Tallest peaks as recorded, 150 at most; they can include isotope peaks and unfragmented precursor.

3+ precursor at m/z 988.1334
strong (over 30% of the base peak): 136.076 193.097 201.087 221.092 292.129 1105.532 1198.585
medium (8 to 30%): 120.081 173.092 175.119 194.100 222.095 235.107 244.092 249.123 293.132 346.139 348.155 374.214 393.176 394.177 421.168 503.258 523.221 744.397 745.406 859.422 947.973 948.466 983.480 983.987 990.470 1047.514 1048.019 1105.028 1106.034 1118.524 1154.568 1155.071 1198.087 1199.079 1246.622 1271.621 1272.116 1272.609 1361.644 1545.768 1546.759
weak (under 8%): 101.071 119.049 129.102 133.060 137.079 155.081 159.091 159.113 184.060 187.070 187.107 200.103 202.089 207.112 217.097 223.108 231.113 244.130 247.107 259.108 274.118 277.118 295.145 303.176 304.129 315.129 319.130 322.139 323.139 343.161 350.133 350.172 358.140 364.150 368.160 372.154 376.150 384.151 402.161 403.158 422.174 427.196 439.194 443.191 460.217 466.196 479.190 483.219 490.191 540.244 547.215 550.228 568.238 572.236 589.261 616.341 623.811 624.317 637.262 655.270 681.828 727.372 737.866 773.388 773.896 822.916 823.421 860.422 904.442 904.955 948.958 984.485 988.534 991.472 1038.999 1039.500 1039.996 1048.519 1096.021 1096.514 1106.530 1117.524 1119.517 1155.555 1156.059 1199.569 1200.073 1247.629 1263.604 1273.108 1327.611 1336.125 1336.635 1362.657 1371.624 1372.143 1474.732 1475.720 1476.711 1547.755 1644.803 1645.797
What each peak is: 175.12 [y_1 +R], 303.18 [y_2 +Q], 374.21 [y_3 +A], 503.26 [y_4 +E], 616.34 [y_5 +L], 744.40 [y_6 +Q], 859.42 [y_7 +D], 990.47 [y_8 +M], 1118.52 [y_9 +Q], 1246.62 [y_10 +K], 623.81 [y_10++], 1361.64 [y_11 +D], 1474.73 [y_12 +L], 737.87 [y_12++], 1545.77 [y_13 +A], 773.39 [y_13++], 822.92 [y_14++ +V], 904.44 [y_15++ +Y], 947.97 [y_16++ +S], 983.48 [y_17++ +A], 1047.51 [y_18++ +Q], 1105.03 [y_19++ +D], 1154.57 [y_20++ +V], 1198.09 [y_21++ +S], 1271.62 [y_22++ +F], 1336.13 [y_23++ +E], 221.09 [b_2 +GY], 292.13 [b_3 +A], 421.17 [b_4 +E], 568.24 [b_5 +F], 655.27 [b_6 +S], 727.37 [y_6-NH3], 1039.00 [y_18-NH3++], 1096.02 [y_19-H2O++], 1327.61 [y_23-NH3++], 274.12 [b_3-H2O], 403.16 [b_4-H2O], 550.23 [b_5-H2O], 637.26 [b_6-H2O], 193.10 [a_2], 393.18 [a_4], 540.24 [a_5], 159.11 [int. SV-CO], 173.09 [int. AE-CO], 187.11 [int. SV], 200.10 [int. QA], 201.09 [int. AE], 207.11 [int. YA-CO], 235.11 [int. YA], 244.09 [int. DQ], 244.13 [int. DK], 249.12 [int. EF-CO], 259.11 [int. EF-H2O], 277.12 [int. EF], 304.13 [int. ASY-H2O], 315.13 [int. DQA], 322.14 [int. ASY], 343.16 [int. VDQ], 346.14 [int. YAE-H2O], 348.16 [int. AEF], 350.17 [int. SYV], 364.15 [int. YAE], 402.16 [int. DQAS], 101.07 [Imm-Q], 120.08 [Imm-F], 136.08 [Imm-Y], 137.08 [Imm-Y iso1], 194.10 [a_2 iso1], 202.09 [int. AE iso1], 222.10 [b_2 iso1], 293.13 [b_3 iso1], 422.17 [b_4 iso1], 624.32 [y_10++ iso1], 745.41 [y_6 iso1], 773.90 [y_13++ iso1], 823.42 [y_14++ iso1], 860.42 [y_7 iso1], 948.47 [y_16++ iso1], 983.99 [y_17++ iso1], 984.49 [y_17++ iso2], 991.47 [y_8 iso1], 1039.50 [y_18-NH3++ iso1], 1040.00 [y_18-NH3++ iso2], 1048.02 [y_18++ iso1], 1048.52 [y_18++ iso2], 1096.51 [y_19-H2O++ iso1], 1105.53 [y_19++ iso1], 1106.03 [y_19++ iso2], 1106.53 [y_19++ iso3], 1155.07 [y_20++ iso1], 1198.59 [y_21++ iso1], 1199.08 [y_21++ iso2], 1247.63 [y_10 iso1], 1272.12 [y_22++ iso1], 1272.61 [y_22++ iso2], 1273.11 [y_22++ iso3], 1336.64 [y_23++ iso1], 1362.66 [y_11 iso1], 1546.76 [y_13 iso1], 1547.76 [y_13 iso2]
ID: GYAEFSVDQASYVALDKQMDQLEAQR
Posterior probability: 0.99
Runners-up: none in contention
Chemical formula: C128H196N34O45S; Calculated monoisotopic mass: 2961.3815 Da; Precursor mass error: -1.0 ppm; Bond coverage: 24 of 25; From protein: Fibrinogen alpha chain (LOC106578169, A0A1S3N9Y0); Protein positions: 183-208; Neutral mass: 2961.378 Da; Residues whose order the peaks leave open: G1-Y2

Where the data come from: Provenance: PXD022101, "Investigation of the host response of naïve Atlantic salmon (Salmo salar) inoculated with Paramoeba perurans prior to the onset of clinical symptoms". Biological source: Salmo salar. Sample conditions: material: blood serum. The enzyme used for digestion was trypsin. Instrument: Q Exactive (fragmentation by HCD).